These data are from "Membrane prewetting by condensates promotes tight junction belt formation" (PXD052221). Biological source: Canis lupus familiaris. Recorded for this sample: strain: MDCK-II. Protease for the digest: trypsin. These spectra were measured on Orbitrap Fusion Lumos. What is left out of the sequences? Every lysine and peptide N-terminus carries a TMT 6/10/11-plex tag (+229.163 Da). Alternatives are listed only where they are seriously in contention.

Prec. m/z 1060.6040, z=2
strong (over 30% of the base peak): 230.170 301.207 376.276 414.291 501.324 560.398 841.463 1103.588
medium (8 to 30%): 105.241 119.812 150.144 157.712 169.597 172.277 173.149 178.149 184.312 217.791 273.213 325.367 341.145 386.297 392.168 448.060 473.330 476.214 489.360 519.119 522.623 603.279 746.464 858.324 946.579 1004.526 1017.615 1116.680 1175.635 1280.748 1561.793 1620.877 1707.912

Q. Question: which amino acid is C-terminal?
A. Lysine [K].

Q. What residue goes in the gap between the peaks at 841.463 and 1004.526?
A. The spacing comes out at 163.063. That corresponds to tyrosine (Y), residue mass 163.063.

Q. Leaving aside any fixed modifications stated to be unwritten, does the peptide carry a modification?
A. No, none.

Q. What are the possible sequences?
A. ALSPQDYVATVADALK
Posterior probability: 99%
Not ruled out: none found

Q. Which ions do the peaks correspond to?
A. y1 (376.276), y2 (489.360), y3 (560.398), y5 (746.464), y7 (946.579), y8 (1017.615), y9 (1116.680), b1 (301.207), b2 (414.291), b3 (501.324), b6 (841.463), b7 (1004.526), b8 (1103.588), a1 (273.213), a2 (386.297), a3 (473.330), int(PQD) (341.145), int(PQDYV) (603.279), cleaved tag (230.170)

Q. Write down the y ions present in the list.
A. y1, y2, y3, y5, y7, y8 and y9.

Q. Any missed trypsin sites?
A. No missed sites.